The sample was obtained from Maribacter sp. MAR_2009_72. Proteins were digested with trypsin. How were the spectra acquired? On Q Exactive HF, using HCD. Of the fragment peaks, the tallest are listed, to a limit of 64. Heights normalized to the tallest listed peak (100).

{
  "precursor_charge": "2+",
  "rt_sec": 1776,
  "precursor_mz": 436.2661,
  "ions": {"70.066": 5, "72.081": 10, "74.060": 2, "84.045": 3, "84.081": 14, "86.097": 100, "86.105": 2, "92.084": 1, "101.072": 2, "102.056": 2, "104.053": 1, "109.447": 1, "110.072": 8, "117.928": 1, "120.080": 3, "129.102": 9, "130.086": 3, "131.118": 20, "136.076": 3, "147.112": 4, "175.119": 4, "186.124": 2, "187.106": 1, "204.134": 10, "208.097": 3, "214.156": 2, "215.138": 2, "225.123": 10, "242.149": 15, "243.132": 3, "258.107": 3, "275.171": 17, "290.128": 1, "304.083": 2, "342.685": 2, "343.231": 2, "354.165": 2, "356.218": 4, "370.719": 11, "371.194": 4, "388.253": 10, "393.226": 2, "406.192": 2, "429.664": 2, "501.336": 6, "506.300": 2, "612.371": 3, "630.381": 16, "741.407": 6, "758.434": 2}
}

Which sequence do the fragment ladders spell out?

With m/z 436.2661 and charge 2+, the precursor has a neutral mass of 870.518 Da.

y series, read from the C-terminus, beginning at water plus a proton (19.018):
y1 147.112: +128.094 = K
y2 204.134: +57.022 = G
y3 275.171: +71.037 = A
y4 388.253: +113.082 = L/I
y5 501.336: +113.083 = L/I
y6 630.381: +129.045 = E
y7 758.434: +128.053 = Q
Difference between MH+ and the last y ion: 113.09 = L/I

b fragments, read from the N-terminus, starting with one proton (1.007):
b2 242.149: +241.142 = a gap (could be L/I + Q, in either order)
b3 371.194: +129.045 = E

LQEIIAGK matches; calculated mass 870.517 Da. Caveat: nothing in these steps tells L from I.

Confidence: 0.99
Peak identities: {"immonium L/I": 86.097, "y3": 275.171, "y6": 630.381, "b2": 242.149, "immonium K-NH3": 84.081, "y7-H2O^2": 370.719, "b2-NH3": 225.123, "y2": 204.134, "y4": 388.253, "y1-H2O": 129.102, "y7-NH3": 741.407, "y5": 501.336, "b3": 371.194, "y1": 147.112, "internal EII": 356.218, "internal EI": 243.132, "immonium E-H2O": 84.045, "y6-H2O": 612.371, "y1-NH3": 130.086, "internal QE": 258.107, "b3-NH3": 354.165, "y2-H2O": 186.124, "internal EI-CO": 215.138, "immonium E": 102.056, "a2": 214.156, "y7": 758.434, "immonium Q": 101.072, "y2-NH3": 187.106}